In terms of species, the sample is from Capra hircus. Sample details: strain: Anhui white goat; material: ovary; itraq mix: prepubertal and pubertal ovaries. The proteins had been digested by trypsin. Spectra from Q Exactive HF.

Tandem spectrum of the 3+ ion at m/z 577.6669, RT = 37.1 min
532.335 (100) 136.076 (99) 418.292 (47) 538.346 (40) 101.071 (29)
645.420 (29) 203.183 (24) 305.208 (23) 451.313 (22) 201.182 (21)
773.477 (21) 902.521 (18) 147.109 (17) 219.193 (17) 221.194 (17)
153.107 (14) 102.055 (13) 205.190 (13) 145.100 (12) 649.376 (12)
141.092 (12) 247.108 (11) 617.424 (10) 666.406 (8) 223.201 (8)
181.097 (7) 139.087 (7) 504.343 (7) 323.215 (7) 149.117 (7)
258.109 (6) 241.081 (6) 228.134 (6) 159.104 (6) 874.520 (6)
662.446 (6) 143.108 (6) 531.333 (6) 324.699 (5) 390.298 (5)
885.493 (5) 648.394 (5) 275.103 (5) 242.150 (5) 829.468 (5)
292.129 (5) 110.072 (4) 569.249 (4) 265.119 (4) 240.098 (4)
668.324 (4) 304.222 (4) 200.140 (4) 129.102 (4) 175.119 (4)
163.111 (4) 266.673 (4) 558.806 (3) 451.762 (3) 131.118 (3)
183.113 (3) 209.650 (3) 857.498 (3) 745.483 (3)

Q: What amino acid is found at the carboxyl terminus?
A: Lysine, K.

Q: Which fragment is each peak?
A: 451.313: y1 +K(+304.21), 538.346: y2 +S, 666.406: y3 +Q, 829.468: y4 +Y, 418.292: b1 +(+304.21)-L, 532.335: b2 +N, 645.420: b3 +L, 773.477: b4 +Q, 902.521: b5 +E, 648.394: y3-H2O, 649.376: y3-NH3, 324.699: y3-H2O 2+, 885.493: b5-NH3, 390.298: a1, 504.343: a2, 617.424: a3, 745.483: a4, 874.520: a5, 228.134: internal-NL, 240.098: internal-QE-H2O, 242.150: internal-LQ, 258.109: internal-QE, 292.129: internal-YQ, 101.071: Imm-Q, 102.055: Imm-E, 136.076: Imm-Y, 305.208: tag ion

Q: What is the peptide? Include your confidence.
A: (+304.21)-LNLQEYQSK(+304.21) [99%]

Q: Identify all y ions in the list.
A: y1, y2, y3 and y4.

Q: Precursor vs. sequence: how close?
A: Calculation gives m/z 577.6681, hence an error of -2.0 ppm.

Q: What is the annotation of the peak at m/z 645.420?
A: The signal at m/z 645.420 is annotated b3: the first 3 residues (LNL), charge 1+.